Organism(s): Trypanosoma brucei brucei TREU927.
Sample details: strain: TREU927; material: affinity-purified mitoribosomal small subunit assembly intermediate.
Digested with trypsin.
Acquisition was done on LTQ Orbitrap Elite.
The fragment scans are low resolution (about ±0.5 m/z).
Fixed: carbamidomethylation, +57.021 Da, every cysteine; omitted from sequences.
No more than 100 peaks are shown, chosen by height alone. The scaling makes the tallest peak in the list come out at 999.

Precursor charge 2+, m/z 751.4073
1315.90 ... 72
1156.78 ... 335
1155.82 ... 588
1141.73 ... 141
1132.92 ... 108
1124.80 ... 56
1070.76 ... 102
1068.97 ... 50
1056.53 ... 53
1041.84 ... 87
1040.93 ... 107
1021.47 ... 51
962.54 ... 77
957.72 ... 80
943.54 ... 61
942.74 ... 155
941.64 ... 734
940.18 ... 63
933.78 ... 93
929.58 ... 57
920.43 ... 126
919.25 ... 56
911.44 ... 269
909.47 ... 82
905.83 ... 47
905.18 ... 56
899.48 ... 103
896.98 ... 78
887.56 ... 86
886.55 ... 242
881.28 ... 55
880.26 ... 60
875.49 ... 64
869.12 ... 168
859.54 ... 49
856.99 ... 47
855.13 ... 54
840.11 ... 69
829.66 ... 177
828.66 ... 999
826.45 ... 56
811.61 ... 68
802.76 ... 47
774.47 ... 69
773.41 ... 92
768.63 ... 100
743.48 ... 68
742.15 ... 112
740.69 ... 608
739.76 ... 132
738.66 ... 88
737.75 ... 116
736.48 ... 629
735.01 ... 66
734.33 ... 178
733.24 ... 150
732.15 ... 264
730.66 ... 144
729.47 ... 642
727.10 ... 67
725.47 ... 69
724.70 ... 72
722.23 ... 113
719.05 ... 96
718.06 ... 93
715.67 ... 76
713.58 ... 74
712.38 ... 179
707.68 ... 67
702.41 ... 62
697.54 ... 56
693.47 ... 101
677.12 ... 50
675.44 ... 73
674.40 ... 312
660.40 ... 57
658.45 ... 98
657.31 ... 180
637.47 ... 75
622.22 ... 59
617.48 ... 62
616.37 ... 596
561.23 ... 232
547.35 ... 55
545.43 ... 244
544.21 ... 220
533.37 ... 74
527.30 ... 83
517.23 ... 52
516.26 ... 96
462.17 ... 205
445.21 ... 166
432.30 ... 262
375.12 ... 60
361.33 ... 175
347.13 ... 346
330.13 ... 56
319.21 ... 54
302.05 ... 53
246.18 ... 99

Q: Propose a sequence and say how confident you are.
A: WCDVIVLALADVK 0.99

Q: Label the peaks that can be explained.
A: 246.18 is y2, 319.21 is a2, 347.13 is b2, 361.33 is y3, 432.30 is y4, 462.17 is b3, 545.43 is y5, 561.23 is b4, 616.37 is y6, 617.48 is y6 M+1, 674.40 is b5, 675.44 is b5 M+1, 729.47 is y7, 730.66 is y7 M+1, 773.41 is b6, 811.61 is y8-NH3, 828.66 is y8, 829.66 is y8 M+1, 886.55 is b7, 887.56 is b7 M+1, 929.58 is a8, 941.64 is y9, 942.74 is y9 M+1, 1070.76 is b9, 1141.73 is b10, 1155.82 is y11, 1156.78 is y11 M+1, 1315.90 is y12